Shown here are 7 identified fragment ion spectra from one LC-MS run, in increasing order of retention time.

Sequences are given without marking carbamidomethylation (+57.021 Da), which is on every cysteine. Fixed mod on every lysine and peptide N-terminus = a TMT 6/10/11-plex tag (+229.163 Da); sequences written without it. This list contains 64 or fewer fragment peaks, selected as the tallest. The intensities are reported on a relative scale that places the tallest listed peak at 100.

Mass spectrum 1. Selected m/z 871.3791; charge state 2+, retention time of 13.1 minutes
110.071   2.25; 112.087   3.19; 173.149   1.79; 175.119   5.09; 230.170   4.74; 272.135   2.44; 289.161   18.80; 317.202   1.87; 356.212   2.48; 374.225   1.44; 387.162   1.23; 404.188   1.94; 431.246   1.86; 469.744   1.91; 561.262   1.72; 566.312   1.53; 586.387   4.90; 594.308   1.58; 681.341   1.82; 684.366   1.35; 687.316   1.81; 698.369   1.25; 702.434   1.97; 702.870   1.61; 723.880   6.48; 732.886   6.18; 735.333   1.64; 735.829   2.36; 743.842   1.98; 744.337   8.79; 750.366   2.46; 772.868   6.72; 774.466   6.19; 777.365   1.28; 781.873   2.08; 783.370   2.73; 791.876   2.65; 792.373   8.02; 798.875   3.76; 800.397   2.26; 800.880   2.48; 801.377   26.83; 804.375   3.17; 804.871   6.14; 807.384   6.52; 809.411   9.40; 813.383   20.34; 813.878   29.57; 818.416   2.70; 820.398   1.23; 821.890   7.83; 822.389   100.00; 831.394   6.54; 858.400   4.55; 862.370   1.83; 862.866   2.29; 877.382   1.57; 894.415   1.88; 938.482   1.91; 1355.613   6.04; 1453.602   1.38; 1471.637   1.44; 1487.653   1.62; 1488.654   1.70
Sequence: SGGYSS(ph)GGGYRDNR
Conf.: probable, 95%
Alternatives: SGGYS(ph)SGGGYRDNR [unlikely, 5%]
Mods: phosphorylation on S6 | Calculated monoisotopic mass: 1740.7420 Da | Intensity explained: 46% | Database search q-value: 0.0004
Annotation (best match):
110.071   2.25 = unassigned; 112.087   3.19 = imm(R-NH3); 173.149   1.79 = unassigned; 175.119   5.09 = y1; 230.170   4.74 = tag ion; 272.135   2.44 = y2-NH3; 289.161   18.80 = y2; 317.202   1.87 = b1; 356.212   2.48 = b2-H2O; 374.225   1.44 = b2; 387.162   1.23 = y3-NH3; 404.188   1.94 = y3; 431.246   1.86 = b3; 469.744   1.91 = unassigned; 561.262   1.72 = unassigned; 566.312   1.53 = a4; 586.387   4.90 = unassigned; 594.308   1.58 = b4; 681.341   1.82 = b5; 684.366   1.35 = unassigned; 687.316   1.81 = unassigned; 698.369   1.25 = unassigned; 702.434   1.97 = unassigned; 702.870   1.61 = unassigned; 723.880   6.48 = unassigned; 732.886   6.18 = unassigned; 735.333   1.64 = b13-H3PO4++; 735.829   2.36 = b13-H3PO4++ 13C; 743.842   1.98 = unassigned; 744.337   8.79 = unassigned; 750.366   2.46 = b6-H3PO4; 772.868   6.72 = unassigned; 774.466   6.19 = unassigned; 777.365   1.28 = unassigned; 781.873   2.08 = unassigned; 783.370   2.73 = unassigned; 791.876   2.65 = unassigned; 792.373   8.02 = unassigned; 798.875   3.76 = unassigned; 800.397   2.26 = unassigned; 800.880   2.48 = unassigned; 801.377   26.83 = unassigned; 804.375   3.17 = unassigned; 804.871   6.14 = unassigned; 807.384   6.52 = b7-H3PO4; 809.411   9.40 = unassigned; 813.383   20.34 = unassigned; 813.878   29.57 = unassigned; 818.416   2.70 = unassigned; 820.398   1.23 = unassigned; 821.890   7.83 = unassigned; 822.389   100.00 = p-H3PO4++; 831.394   6.54 = unassigned; 858.400   4.55 = unassigned; 862.370   1.83 = p-H2O++; 862.866   2.29 = p-NH3++; 877.382   1.57 = y8-NH3; 894.415   1.88 = y8; 938.482   1.91 = unassigned; 1355.613   6.04 = b12-H3PO4; 1453.602   1.38 = b12; 1471.637   1.44 = unassigned; 1487.653   1.62 = unassigned; 1488.654   1.70 = unassigned

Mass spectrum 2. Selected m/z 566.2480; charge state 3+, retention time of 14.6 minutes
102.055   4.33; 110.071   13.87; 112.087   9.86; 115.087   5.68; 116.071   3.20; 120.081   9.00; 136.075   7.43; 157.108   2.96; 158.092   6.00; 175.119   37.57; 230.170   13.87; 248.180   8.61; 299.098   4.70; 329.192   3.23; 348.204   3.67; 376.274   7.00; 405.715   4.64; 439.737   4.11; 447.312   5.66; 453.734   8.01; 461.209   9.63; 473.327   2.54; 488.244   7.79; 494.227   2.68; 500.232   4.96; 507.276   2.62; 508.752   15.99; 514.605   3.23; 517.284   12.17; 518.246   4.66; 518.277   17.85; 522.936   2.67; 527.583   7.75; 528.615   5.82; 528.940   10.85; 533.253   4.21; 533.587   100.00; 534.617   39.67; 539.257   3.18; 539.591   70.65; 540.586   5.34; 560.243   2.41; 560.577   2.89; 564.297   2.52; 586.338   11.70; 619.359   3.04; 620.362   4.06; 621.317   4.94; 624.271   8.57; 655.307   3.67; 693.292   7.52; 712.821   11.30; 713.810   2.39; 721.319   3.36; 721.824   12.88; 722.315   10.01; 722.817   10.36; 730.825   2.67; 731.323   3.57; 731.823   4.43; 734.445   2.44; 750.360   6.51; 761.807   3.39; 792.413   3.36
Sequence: GYGGGERS(ph)YGGGDR
Conf.: confident, 99%
Alternatives: n/a
Mods: phosphorylation on S8 | Calculated monoisotopic mass: 1695.7205 Da | Intensity explained: 42% | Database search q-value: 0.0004
Annotation:
102.055   4.33 = imm(E); 110.071   13.87 = unassigned; 112.087   9.86 = imm(R-NH3); 115.087   5.68 = unassigned; 116.071   3.20 = unassigned; 120.081   9.00 = unassigned; 136.075   7.43 = imm(Y); 157.108   2.96 = y1-H2O; 158.092   6.00 = y1-NH3; 175.119   37.57 = y1; 230.170   13.87 = tag ion; 248.180   8.61 = unassigned; 299.098   4.70 = unassigned; 329.192   3.23 = unassigned; 348.204   3.67 = unassigned; 376.274   7.00 = unassigned; 405.715   4.64 = unassigned; 439.737   4.11 = unassigned; 447.312   5.66 = unassigned; 453.734   8.01 = b7++; 461.209   9.63 = y5; 473.327   2.54 = unassigned; 488.244   7.79 = b8-H3PO4++; 494.227   2.68 = unassigned; 500.232   4.96 = unassigned; 507.276   2.62 = b3; 508.752   15.99 = unassigned; 514.605   3.23 = unassigned; 517.284   12.17 = unassigned; 518.246   4.66 = unassigned; 518.277   17.85 = unassigned; 522.936   2.67 = unassigned; 527.583   7.75 = unassigned; 528.615   5.82 = unassigned; 528.940   10.85 = unassigned; 533.253   4.21 = unassigned; 533.587   100.00 = p-H3PO4+++; 534.617   39.67 = unassigned; 539.257   3.18 = unassigned; 539.591   70.65 = unassigned; 540.586   5.34 = unassigned; 560.243   2.41 = p-H2O+++; 560.577   2.89 = p-H2O+++ 13C; 564.297   2.52 = b4; 586.338   11.70 = unassigned; 619.359   3.04 = unassigned; 620.362   4.06 = unassigned; 621.317   4.94 = b5; 624.271   8.57 = y6; 655.307   3.67 = b12-H3PO4++; 693.292   7.52 = y7-H3PO4; 712.821   11.30 = b13-H3PO4++; 713.810   2.39 = unassigned; 721.319   3.36 = unassigned; 721.824   12.88 = unassigned; 722.315   10.01 = unassigned; 722.817   10.36 = unassigned; 730.825   2.67 = unassigned; 731.323   3.57 = unassigned; 731.823   4.43 = unassigned; 734.445   2.44 = unassigned; 750.360   6.51 = b6; 761.807   3.39 = b13++; 792.413   3.36 = unassigned

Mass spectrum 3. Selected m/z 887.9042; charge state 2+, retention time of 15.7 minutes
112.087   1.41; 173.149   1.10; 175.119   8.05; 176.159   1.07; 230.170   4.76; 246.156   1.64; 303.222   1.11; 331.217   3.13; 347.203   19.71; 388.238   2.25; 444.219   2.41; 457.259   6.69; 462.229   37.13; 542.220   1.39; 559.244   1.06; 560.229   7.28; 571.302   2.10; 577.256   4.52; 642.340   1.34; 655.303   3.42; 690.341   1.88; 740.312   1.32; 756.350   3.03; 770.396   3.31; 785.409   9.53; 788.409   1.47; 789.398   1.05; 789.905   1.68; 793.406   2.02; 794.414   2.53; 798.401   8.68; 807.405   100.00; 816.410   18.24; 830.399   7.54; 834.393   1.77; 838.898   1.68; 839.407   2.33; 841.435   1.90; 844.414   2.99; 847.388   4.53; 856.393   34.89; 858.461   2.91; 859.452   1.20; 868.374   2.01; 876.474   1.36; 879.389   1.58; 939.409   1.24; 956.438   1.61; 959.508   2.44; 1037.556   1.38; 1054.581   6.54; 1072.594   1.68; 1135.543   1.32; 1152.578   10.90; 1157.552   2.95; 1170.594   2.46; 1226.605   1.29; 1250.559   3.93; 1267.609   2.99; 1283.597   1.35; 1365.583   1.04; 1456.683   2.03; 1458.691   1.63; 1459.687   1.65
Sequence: TGS(ph)NAQAM(ox)LNDTAR
Conf.: confident, 99%
Alternatives: n/a
Mods: phosphorylation on S3 and oxidation on M8 | Calculated monoisotopic mass: 1773.7920 Da | Intensity explained: 27% | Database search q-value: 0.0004
Annotation:
112.087   1.41 = imm(R-NH3); 173.149   1.10 = unassigned; 175.119   8.05 = y1; 176.159   1.07 = unassigned; 230.170   4.76 = tag ion; 246.156   1.64 = y2; 303.222   1.11 = a1; 331.217   3.13 = b1; 347.203   19.71 = y3; 388.238   2.25 = b2; 444.219   2.41 = y4-H2O; 457.259   6.69 = b3-H3PO4; 462.229   37.13 = y4; 542.220   1.39 = unassigned; 559.244   1.06 = y5-NH3; 560.229   7.28 = unassigned; 571.302   2.10 = b4-H3PO4; 577.256   4.52 = unassigned; 642.340   1.34 = b5-H3PO4; 655.303   3.42 = unassigned; 690.341   1.88 = unassigned; 740.312   1.32 = b5; 756.350   3.03 = unassigned; 770.396   3.31 = b6-H3PO4; 785.409   9.53 = unassigned; 788.409   1.47 = unassigned; 789.398   1.05 = unassigned; 789.905   1.68 = unassigned; 793.406   2.02 = unassigned; 794.414   2.53 = unassigned; 798.401   8.68 = unassigned; 807.405   100.00 = unassigned; 816.410   18.24 = unassigned; 830.399   7.54 = unassigned; 834.393   1.77 = unassigned; 838.898   1.68 = unassigned; 839.407   2.33 = unassigned; 841.435   1.90 = b7-H3PO4; 844.414   2.99 = unassigned; 847.388   4.53 = unassigned; 856.393   34.89 = unassigned; 858.461   2.91 = unassigned; 859.452   1.20 = unassigned; 868.374   2.01 = b6; 876.474   1.36 = unassigned; 879.389   1.58 = p-NH3++; 939.409   1.24 = b7; 956.438   1.61 = unassigned; 959.508   2.44 = unassigned; 1037.556   1.38 = unassigned; 1054.581   6.54 = unassigned; 1072.594   1.68 = unassigned; 1135.543   1.32 = unassigned; 1152.578   10.90 = unassigned; 1157.552   2.95 = unassigned; 1170.594   2.46 = unassigned; 1226.605   1.29 = unassigned; 1250.559   3.93 = unassigned; 1267.609   2.99 = unassigned; 1283.597   1.35 = unassigned; 1365.583   1.04 = unassigned; 1456.683   2.03 = unassigned; 1458.691   1.63 = unassigned; 1459.687   1.65 = unassigned

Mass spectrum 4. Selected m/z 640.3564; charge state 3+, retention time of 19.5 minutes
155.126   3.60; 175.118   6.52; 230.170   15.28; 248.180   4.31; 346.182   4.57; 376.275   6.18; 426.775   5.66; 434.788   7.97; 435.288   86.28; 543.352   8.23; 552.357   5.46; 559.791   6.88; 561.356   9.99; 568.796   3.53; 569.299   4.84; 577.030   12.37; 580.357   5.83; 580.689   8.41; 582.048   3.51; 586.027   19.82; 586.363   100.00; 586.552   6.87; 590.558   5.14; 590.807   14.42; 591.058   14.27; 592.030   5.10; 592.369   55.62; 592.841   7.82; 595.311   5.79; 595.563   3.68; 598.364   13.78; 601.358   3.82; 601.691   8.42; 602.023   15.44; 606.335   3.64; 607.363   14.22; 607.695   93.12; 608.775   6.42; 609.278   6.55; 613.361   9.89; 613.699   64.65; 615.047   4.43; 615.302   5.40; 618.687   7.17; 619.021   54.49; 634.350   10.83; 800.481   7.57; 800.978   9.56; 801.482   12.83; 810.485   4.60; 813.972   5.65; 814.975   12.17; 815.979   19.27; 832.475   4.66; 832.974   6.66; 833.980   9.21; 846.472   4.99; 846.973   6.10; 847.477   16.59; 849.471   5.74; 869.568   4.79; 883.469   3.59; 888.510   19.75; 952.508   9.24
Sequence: GRKS(ph)PFM(ox)GQK
Conf.: probable, 90%
Alternatives: n/a
Mods: phosphorylation on S4 and oxidation on M7 | Calculated monoisotopic mass: 1918.0468 Da | Intensity explained: 34% | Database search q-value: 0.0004
Annotation:
155.126   3.60 = unassigned; 175.118   6.52 = unassigned; 230.170   15.28 = tag ion; 248.180   4.31 = unassigned; 346.182   4.57 = y4-NH3++; 376.275   6.18 = y1; 426.775   5.66 = unassigned; 434.788   7.97 = unassigned; 435.288   86.28 = b4-H3PO4++; 543.352   8.23 = unassigned; 552.357   5.46 = unassigned; 559.791   6.88 = unassigned; 561.356   9.99 = y3; 568.796   3.53 = unassigned; 569.299   4.84 = unassigned; 577.030   12.37 = unassigned; 580.357   5.83 = unassigned; 580.689   8.41 = unassigned; 582.048   3.51 = unassigned; 586.027   19.82 = unassigned; 586.363   100.00 = unassigned; 586.552   6.87 = unassigned; 590.558   5.14 = unassigned; 590.807   14.42 = unassigned; 591.058   14.27 = unassigned; 592.030   5.10 = unassigned; 592.369   55.62 = unassigned; 592.841   7.82 = unassigned; 595.311   5.79 = unassigned; 595.563   3.68 = unassigned; 598.364   13.78 = unassigned; 601.358   3.82 = unassigned; 601.691   8.42 = unassigned; 602.023   15.44 = unassigned; 606.335   3.64 = b6++; 607.363   14.22 = unassigned; 607.695   93.12 = p-H3PO4+++; 608.775   6.42 = unassigned; 609.278   6.55 = unassigned; 613.361   9.89 = unassigned; 613.699   64.65 = unassigned; 615.047   4.43 = unassigned; 615.302   5.40 = unassigned; 618.687   7.17 = unassigned; 619.021   54.49 = p-CH4SO+++; 634.350   10.83 = p-H2O+++; 800.481   7.57 = unassigned; 800.978   9.56 = unassigned; 801.482   12.83 = unassigned; 810.485   4.60 = unassigned; 813.972   5.65 = unassigned; 814.975   12.17 = unassigned; 815.979   19.27 = unassigned; 832.475   4.66 = unassigned; 832.974   6.66 = unassigned; 833.980   9.21 = unassigned; 846.472   4.99 = unassigned; 846.973   6.10 = unassigned; 847.477   16.59 = unassigned; 849.471   5.74 = unassigned; 869.568   4.79 = b4-H3PO4; 883.469   3.59 = unassigned; 888.510   19.75 = y6-CH4SO; 952.508   9.24 = y6

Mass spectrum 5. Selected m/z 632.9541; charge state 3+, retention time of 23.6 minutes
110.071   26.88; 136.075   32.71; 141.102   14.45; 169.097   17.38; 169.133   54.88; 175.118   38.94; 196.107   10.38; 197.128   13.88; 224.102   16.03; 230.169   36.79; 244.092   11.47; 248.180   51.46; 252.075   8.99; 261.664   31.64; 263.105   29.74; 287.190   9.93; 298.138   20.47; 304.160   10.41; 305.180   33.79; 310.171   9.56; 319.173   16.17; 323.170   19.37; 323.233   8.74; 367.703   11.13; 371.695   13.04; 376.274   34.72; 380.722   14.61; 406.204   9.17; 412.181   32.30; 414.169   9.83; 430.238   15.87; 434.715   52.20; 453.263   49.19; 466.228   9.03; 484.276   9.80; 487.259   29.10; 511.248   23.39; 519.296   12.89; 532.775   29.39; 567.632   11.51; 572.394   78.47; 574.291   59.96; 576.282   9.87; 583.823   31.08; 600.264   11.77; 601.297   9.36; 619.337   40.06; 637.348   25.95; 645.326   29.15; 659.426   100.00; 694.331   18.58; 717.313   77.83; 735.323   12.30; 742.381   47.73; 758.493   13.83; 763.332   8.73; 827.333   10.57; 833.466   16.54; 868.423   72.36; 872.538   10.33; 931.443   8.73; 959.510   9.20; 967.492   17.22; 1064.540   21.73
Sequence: GPS(ph)PSPVGS(ph)PASGPASR
Conf.: confident, 99%
Alternatives: n/a
Mods: phosphorylation on S3 and phosphorylation on S9 | Calculated monoisotopic mass: 1895.8383 Da | Intensity explained: 49% | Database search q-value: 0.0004
Annotation:
110.071   26.88 = unassigned; 136.075   32.71 = unassigned; 141.102   14.45 = int. PA-CO; 169.097   17.38 = int. PA; 169.133   54.88 = int. PV-CO; 175.118   38.94 = y1; 196.107   10.38 = unassigned; 197.128   13.88 = int. PV; 224.102   16.03 = unassigned; 230.169   36.79 = tag ion; 244.092   11.47 = unassigned; 248.180   51.46 = unassigned; 252.075   8.99 = unassigned; 261.664   31.64 = unassigned; 263.105   29.74 = unassigned; 287.190   9.93 = b1; 298.138   20.47 = unassigned; 304.160   10.41 = unassigned; 305.180   33.79 = unassigned; 310.171   9.56 = unassigned; 319.173   16.17 = unassigned; 323.170   19.37 = y7++; 323.233   8.74 = unassigned; 367.703   11.13 = unassigned; 371.695   13.04 = y8++; 376.274   34.72 = unassigned; 380.722   14.61 = unassigned; 406.204   9.17 = y9-H3PO4++; 412.181   32.30 = unassigned; 414.169   9.83 = unassigned; 430.238   15.87 = y4; 434.715   52.20 = y10-H3PO4++; 453.263   49.19 = b3-H3PO4; 466.228   9.03 = unassigned; 484.276   9.80 = unassigned; 487.259   29.10 = y5; 511.248   23.39 = unassigned; 519.296   12.89 = unassigned; 532.775   29.39 = y12-H3PO4++; 567.632   11.51 = unassigned; 572.394   78.47 = unassigned; 574.291   59.96 = y6; 576.282   9.87 = unassigned; 583.823   31.08 = unassigned; 600.264   11.77 = unassigned; 601.297   9.36 = unassigned; 619.337   40.06 = unassigned; 637.348   25.95 = b5-H3PO4; 645.326   29.15 = y7; 659.426   100.00 = unassigned; 694.331   18.58 = unassigned; 717.313   77.83 = b5-H2O; 735.323   12.30 = b5; 742.381   47.73 = y8; 758.493   13.83 = unassigned; 763.332   8.73 = unassigned; 827.333   10.57 = unassigned; 833.466   16.54 = b7-H3PO4; 868.423   72.36 = y10-H3PO4; 872.538   10.33 = unassigned; 931.443   8.73 = b7; 959.510   9.20 = unassigned; 967.492   17.22 = y11-H3PO4; 1064.540   21.73 = y12-H3PO4

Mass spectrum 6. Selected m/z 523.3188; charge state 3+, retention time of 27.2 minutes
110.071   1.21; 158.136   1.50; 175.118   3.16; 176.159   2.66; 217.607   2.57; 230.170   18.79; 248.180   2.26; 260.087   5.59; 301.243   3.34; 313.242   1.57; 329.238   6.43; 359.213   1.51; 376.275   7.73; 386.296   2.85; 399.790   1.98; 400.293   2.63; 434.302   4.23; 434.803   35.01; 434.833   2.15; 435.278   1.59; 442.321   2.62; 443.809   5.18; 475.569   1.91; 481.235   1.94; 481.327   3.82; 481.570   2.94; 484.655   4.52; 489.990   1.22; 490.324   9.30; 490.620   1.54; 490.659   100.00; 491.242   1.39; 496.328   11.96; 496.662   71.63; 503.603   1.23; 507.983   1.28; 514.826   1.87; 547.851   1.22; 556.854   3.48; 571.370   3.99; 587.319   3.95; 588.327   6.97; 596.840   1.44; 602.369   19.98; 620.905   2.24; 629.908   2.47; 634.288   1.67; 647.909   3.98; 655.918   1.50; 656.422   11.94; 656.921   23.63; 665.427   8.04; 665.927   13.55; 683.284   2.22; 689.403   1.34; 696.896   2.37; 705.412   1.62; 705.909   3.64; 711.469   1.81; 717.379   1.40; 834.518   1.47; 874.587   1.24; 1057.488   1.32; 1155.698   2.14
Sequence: VLKS(ph)PEK
Conf.: confident, 98%
Alternatives: n/a
Mods: phosphorylation on S4 | Calculated monoisotopic mass: 1566.9355 Da | Intensity explained: 46% | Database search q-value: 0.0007
Annotation:
110.071   1.21 = unassigned; 158.136   1.50 = unassigned; 175.118   3.16 = unassigned; 176.159   2.66 = unassigned; 217.607   2.57 = unassigned; 230.170   18.79 = tag ion; 248.180   2.26 = unassigned; 260.087   5.59 = unassigned; 301.243   3.34 = a1; 313.242   1.57 = unassigned; 329.238   6.43 = b1; 359.213   1.51 = unassigned; 376.275   7.73 = y1; 386.296   2.85 = unassigned; 399.790   1.98 = unassigned; 400.293   2.63 = b3++; 434.302   4.23 = unassigned; 434.803   35.01 = b4-H3PO4++; 434.833   2.15 = unassigned; 435.278   1.59 = unassigned; 442.321   2.62 = b2; 443.809   5.18 = unassigned; 475.569   1.91 = unassigned; 481.235   1.94 = unassigned; 481.327   3.82 = unassigned; 481.570   2.94 = unassigned; 484.655   4.52 = unassigned; 489.990   1.22 = unassigned; 490.324   9.30 = unassigned; 490.620   1.54 = unassigned; 490.659   100.00 = p-H3PO4+++; 491.242   1.39 = unassigned; 496.328   11.96 = unassigned; 496.662   71.63 = unassigned; 503.603   1.23 = unassigned; 507.983   1.28 = unassigned; 514.826   1.87 = y5-H3PO4++; 547.851   1.22 = b6-H3PO4++; 556.854   3.48 = unassigned; 571.370   3.99 = y6-H3PO4++; 587.319   3.95 = unassigned; 588.327   6.97 = b6-NH3++; 596.840   1.44 = b6++; 602.369   19.98 = y3; 620.905   2.24 = unassigned; 629.908   2.47 = unassigned; 634.288   1.67 = unassigned; 647.909   3.98 = unassigned; 655.918   1.50 = unassigned; 656.422   11.94 = unassigned; 656.921   23.63 = unassigned; 665.427   8.04 = unassigned; 665.927   13.55 = unassigned; 683.284   2.22 = unassigned; 689.403   1.34 = unassigned; 696.896   2.37 = unassigned; 705.412   1.62 = unassigned; 705.909   3.64 = unassigned; 711.469   1.81 = unassigned; 717.379   1.40 = unassigned; 834.518   1.47 = unassigned; 874.587   1.24 = unassigned; 1057.488   1.32 = unassigned; 1155.698   2.14 = unassigned

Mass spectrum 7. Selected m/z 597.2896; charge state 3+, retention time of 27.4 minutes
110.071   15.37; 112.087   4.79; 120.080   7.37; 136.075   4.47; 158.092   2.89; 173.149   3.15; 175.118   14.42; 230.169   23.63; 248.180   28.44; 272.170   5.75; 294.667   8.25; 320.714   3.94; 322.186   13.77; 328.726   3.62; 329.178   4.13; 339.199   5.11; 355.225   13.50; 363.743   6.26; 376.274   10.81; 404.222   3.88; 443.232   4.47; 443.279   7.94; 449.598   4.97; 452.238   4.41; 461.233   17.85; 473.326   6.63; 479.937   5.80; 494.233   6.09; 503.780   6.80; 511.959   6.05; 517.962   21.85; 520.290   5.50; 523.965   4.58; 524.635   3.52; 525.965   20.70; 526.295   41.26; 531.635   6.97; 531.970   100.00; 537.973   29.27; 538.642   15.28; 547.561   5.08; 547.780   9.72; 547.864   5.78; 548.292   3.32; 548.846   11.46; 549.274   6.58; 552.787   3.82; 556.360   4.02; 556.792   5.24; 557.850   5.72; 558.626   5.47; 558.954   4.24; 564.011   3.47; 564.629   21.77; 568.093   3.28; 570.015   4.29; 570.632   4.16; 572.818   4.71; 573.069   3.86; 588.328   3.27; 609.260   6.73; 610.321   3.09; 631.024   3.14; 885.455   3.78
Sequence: SRDS(ph)LDS(ph)LRVPR
Conf.: probable, 90%
Alternatives: n/a
Mods: phosphorylation on S4 and phosphorylation on S7 | Calculated monoisotopic mass: 1788.8488 Da | Intensity explained: 18% | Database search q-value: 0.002
Annotation:
110.071   15.37 = unassigned; 112.087   4.79 = imm(R-NH3); 120.080   7.37 = unassigned; 136.075   4.47 = unassigned; 158.092   2.89 = y1-NH3; 173.149   3.15 = unassigned; 175.118   14.42 = y1; 230.169   23.63 = tag ion; 248.180   28.44 = unassigned; 272.170   5.75 = y2; 294.667   8.25 = b3++; 320.714   3.94 = y5++; 322.186   13.77 = unassigned; 328.726   3.62 = unassigned; 329.178   4.13 = b4-H3PO4++; 339.199   5.11 = unassigned; 355.225   13.50 = y6-H3PO4++; 363.743   6.26 = unassigned; 376.274   10.81 = unassigned; 404.222   3.88 = unassigned; 443.232   4.47 = b6-H3PO4++; 443.279   7.94 = unassigned; 449.598   4.97 = unassigned; 452.238   4.41 = unassigned; 461.233   17.85 = unassigned; 473.326   6.63 = unassigned; 479.937   5.80 = unassigned; 494.233   6.09 = unassigned; 503.780   6.80 = unassigned; 511.959   6.05 = unassigned; 517.962   21.85 = unassigned; 520.290   5.50 = unassigned; 523.965   4.58 = unassigned; 524.635   3.52 = unassigned; 525.965   20.70 = unassigned; 526.295   41.26 = unassigned; 531.635   6.97 = unassigned; 531.970   100.00 = unassigned; 537.973   29.27 = unassigned; 538.642   15.28 = unassigned; 547.561   5.08 = unassigned; 547.780   9.72 = unassigned; 547.864   5.78 = unassigned; 548.292   3.32 = unassigned; 548.846   11.46 = unassigned; 549.274   6.58 = unassigned; 552.787   3.82 = unassigned; 556.360   4.02 = unassigned; 556.792   5.24 = unassigned; 557.850   5.72 = unassigned; 558.626   5.47 = unassigned; 558.954   4.24 = unassigned; 564.011   3.47 = unassigned; 564.629   21.77 = p-H3PO4+++; 568.093   3.28 = unassigned; 570.015   4.29 = unassigned; 570.632   4.16 = unassigned; 572.818   4.71 = unassigned; 573.069   3.86 = unassigned; 588.328   3.27 = b3; 609.260   6.73 = unassigned; 610.321   3.09 = unassigned; 631.024   3.14 = unassigned; 885.455   3.78 = b6-H3PO4

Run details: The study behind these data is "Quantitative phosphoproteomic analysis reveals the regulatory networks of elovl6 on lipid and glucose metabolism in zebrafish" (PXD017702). In terms of species, the sample is from Danio rerio. The study asks how loss of the fatty acid elongase elovl6 rewires lipid and glucose metabolism in zebrafish liver. Livers of wild-type and elovl6 knockout fish (three fish pooled per sample, three samples per genotype) were analysed by transcriptomics, TMT proteomics and TMT phosphoproteomics. These runs are high-pH fractions of one TMT-labelled, phosphopeptide-enriched pool holding both genotypes. Digest: trypsin. Instrument = Q Exactive Plus; fragmentation = HCD.